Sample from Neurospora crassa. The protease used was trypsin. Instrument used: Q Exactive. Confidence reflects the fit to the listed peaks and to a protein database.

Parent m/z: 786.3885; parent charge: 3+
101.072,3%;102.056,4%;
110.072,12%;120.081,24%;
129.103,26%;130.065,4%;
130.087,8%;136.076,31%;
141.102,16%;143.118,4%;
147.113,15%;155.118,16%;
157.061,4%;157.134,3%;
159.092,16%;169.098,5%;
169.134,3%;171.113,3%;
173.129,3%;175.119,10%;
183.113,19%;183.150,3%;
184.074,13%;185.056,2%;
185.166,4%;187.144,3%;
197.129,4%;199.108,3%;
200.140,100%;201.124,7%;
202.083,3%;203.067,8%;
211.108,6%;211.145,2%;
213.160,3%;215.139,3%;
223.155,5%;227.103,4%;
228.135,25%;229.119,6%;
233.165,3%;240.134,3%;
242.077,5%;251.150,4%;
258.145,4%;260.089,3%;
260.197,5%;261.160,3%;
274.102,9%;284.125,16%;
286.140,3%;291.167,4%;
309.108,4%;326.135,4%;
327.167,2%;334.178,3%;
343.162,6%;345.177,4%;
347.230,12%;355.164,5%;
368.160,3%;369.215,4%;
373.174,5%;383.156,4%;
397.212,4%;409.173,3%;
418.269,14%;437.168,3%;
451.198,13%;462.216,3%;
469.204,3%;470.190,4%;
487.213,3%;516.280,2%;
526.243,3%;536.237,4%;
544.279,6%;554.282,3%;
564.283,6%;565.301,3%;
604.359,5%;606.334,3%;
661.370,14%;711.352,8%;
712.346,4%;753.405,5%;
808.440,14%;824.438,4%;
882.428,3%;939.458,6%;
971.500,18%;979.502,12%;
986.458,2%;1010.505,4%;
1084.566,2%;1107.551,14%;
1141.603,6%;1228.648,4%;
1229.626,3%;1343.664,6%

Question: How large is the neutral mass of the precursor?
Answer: The expression (m/z − 1.00728) × 3 evaluates to 2356.144 Da.

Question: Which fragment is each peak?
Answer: y1 147.113; y3 291.167; y4 451.198; y5 564.283; y6 711.352; y7 824.438; y8 939.458; y9 1010.505; y10 1107.551; y10(2+) 554.282; b2 203.067; b3 274.102; b4 437.168; b5 536.237; y1-H2O 129.103; y1-NH3 130.087; b2-H2O 185.056; a4 409.173; int. PAD 284.125; int. DGL 286.140; int. AYV 334.178; int. LPAD 397.212; int. PADIF 544.279; imm. Q 101.072; imm. F 120.081; imm. Y 136.076

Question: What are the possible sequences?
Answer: SDAYVSTQDGLLPADIFIC(cam)GSK
Match probability: 90%

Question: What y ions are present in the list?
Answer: y1, y3, y4, y5, y6, y7, y8, y9 and y10.

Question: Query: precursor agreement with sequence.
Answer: Using the theoretical m/z of 786.3825, one obtains an error of +7.6 ppm.